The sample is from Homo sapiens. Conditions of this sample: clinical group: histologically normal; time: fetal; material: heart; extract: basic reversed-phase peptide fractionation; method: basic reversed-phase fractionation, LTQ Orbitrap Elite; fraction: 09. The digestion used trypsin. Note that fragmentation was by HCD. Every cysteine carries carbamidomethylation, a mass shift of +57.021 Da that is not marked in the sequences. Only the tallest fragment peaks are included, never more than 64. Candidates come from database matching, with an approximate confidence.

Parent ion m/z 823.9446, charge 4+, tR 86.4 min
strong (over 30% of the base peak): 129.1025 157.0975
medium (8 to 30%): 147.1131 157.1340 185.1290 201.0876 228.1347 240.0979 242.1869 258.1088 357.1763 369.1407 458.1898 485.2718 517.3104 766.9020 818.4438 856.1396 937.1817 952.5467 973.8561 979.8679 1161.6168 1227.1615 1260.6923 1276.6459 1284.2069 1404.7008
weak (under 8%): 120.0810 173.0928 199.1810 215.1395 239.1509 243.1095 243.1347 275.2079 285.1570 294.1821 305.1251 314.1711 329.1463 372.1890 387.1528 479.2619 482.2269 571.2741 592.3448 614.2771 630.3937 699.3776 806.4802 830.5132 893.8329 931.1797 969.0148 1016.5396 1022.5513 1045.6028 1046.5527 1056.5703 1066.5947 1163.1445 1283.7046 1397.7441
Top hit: [+43.0058]-LAEQELIETSERVQLLHSQNTSLINQKK (prob. 99%)
Calculated mass: 3291.7423 Da; Backbone bonds with an ion: 14 of 27; Observed mass: 3291.749 Da; Stretches of unproven order: Q4-E5, E8-L16, S18-Q19, N20-T21, S22-L23, N25-Q26
Explained peaks: 129.10 a(1); 147.11 y(1); 157.10 b(1); 173.09 int. AE-CO; 201.09 int. AE; 215.14 int. EL-CO; 228.13 b(2); 240.10 int. EQ-H2O; 243.11 int. QN; 243.13 int. EL; 258.11 int. EQ; 275.21 y(2); 329.15 int. AEQ; 357.18 b(3); 369.14 int. EQE-H2O; 387.15 int. EQE; 458.19 int. AEQE; 517.31 y(4); 614.28 b(5); 630.39 y(5); 699.38 y(12)^2; 818.44 y(21)^3; 830.51 y(7); 856.14 y(22)^3; 893.83 y(23)^3; 1022.55 y(26)^3; 1045.60 y(9); 1227.16 y(21)^2; 1260.69 y(11); 1283.70 y(22)^2; 1284.21 y(22)^2 iso1; 1397.74 y(12)